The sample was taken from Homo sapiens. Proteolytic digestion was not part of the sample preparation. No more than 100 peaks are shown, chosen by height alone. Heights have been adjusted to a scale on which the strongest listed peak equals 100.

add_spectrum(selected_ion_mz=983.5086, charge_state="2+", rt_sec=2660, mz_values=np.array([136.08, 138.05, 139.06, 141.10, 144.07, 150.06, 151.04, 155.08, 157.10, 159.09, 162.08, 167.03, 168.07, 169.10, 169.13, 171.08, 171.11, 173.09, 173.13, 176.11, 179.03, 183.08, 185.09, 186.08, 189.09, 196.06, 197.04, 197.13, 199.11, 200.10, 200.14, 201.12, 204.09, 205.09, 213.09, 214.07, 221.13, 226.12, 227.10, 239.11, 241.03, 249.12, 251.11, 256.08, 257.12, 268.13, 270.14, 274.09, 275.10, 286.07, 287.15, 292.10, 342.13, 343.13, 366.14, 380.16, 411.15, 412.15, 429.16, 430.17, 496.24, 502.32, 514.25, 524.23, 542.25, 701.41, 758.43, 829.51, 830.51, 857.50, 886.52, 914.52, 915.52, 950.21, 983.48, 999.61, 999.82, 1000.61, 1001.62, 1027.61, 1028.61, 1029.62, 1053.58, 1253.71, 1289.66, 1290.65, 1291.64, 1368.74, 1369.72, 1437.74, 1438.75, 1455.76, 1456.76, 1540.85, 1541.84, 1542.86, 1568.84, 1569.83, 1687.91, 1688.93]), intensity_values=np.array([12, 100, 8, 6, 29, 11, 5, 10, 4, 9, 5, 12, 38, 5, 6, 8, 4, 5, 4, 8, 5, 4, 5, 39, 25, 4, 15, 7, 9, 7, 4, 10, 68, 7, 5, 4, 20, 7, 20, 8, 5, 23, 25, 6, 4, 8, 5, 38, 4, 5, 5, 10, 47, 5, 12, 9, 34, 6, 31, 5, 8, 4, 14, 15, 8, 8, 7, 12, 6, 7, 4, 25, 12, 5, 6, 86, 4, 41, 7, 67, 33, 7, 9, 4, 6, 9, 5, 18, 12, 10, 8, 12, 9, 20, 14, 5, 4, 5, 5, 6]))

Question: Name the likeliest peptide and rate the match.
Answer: FRVVAQGVGIPEDSIFTM
ID confidence: 0.99

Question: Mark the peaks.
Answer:
150.06 y1
251.11 y2
287.15 b2-NH3
380.16 y3-H2O
502.32 b4
701.41 b6
758.43 b7
829.51 a8
830.51 a8+i
857.50 b8
886.52 a9
914.52 b9
915.52 b9+i
999.61 a10
1000.61 a10+i
1001.62 a10+2i
1027.61 b10
1028.61 b10+i
1029.62 b10+2i
1253.71 b12
1368.74 b13
1437.74 b14-H2O
1438.75 b14-H2O+i
1455.76 b14
1456.76 b14+i
1540.85 a15
1541.84 a15+i
1568.84 b15

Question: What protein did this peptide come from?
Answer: Protein AMBP (AMBP, P02760), residues 165 to 182.

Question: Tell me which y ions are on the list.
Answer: y1 and y2.

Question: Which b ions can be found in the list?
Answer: b4, b6, b7, b8, b9, b10, b12, b13, b14 and b15.

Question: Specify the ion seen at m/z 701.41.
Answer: m/z: 701.41 | Ion: b6 | Description: the first 6 residues (FRVVAQ), charge 1+